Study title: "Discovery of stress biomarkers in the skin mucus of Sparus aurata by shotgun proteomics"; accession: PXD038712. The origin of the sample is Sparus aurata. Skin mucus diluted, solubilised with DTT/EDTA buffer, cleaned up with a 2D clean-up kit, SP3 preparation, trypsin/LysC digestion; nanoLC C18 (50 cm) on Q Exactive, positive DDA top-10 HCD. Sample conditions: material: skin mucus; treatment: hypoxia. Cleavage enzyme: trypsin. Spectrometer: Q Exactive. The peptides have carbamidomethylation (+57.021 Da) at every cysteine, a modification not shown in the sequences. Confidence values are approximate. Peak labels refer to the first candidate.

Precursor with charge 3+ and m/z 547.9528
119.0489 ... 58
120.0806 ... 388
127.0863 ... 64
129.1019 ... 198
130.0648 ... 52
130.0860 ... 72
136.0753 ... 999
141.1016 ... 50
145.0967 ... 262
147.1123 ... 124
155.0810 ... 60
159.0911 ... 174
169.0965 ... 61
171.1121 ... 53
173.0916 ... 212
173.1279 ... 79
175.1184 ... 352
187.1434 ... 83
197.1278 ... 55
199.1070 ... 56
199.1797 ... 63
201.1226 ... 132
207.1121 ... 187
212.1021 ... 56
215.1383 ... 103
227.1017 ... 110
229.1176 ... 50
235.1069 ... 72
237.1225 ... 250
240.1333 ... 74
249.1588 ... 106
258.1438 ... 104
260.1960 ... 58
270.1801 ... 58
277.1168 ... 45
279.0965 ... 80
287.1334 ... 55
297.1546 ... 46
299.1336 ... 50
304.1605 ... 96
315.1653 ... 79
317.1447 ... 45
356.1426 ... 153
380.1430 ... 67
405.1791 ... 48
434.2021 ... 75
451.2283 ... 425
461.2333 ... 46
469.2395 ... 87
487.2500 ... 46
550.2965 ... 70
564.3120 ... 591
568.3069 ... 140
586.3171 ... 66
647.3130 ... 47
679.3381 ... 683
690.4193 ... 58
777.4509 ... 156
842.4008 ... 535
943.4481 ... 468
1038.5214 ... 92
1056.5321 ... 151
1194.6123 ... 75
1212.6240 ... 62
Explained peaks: Imm-Y at 136.0753, y5 at 679.3381, y4 at 564.3120, y6 at 842.4008, y7 at 943.4481, y3 at 451.2283, Imm-F at 120.0806, y1 at 175.1184, a2 at 145.0967, b2 at 173.0916, y8 at 1056.5321, b7-H2O at 568.3069, internal SI at 201.1226, internal GSI at 258.1438, internal LT at 215.1383, y2 at 304.1605, y8-H2O at 1038.5214, b6-H2O at 469.2395, internal LT-CO at 187.1434, internal YD at 279.0965, internal SI-CO at 173.1279, internal GSIG at 315.1653, y10-H2O at 1194.6123, y3-NH3 at 434.2021, internal GSI-H2O at 240.1333, internal TYD at 380.1430, b7 at 586.3171, y10 at 1212.6240, b2-H2O at 155.0810, internal IGV at 270.1801, b3-H2O at 212.1021, y2-NH3 at 287.1334, internal LT-H2O at 197.1278, internal IG at 171.1121, b4-H2O at 299.1336, internal DL at 229.1176, b6 at 487.2500, b4 at 317.1447, internal FE at 277.1168
Sequence: ATGSIGVLTYDLFER, 0.99
Modifications: none
Calculated mass: 1640.8410 Da
Precursor mass error: -2.7 ppm
Matched intensity: 75%
Bonds covered: 12 of 14
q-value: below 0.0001
Protein match: DELTA-sagatoxin-Srs1a-like (apnl, A0A671XUX8)
Location: 68-82
Taxon: Sparus aurata
Observed mass: 1640.837 Da
Stretches of unproven order: A1-T2, G3-S4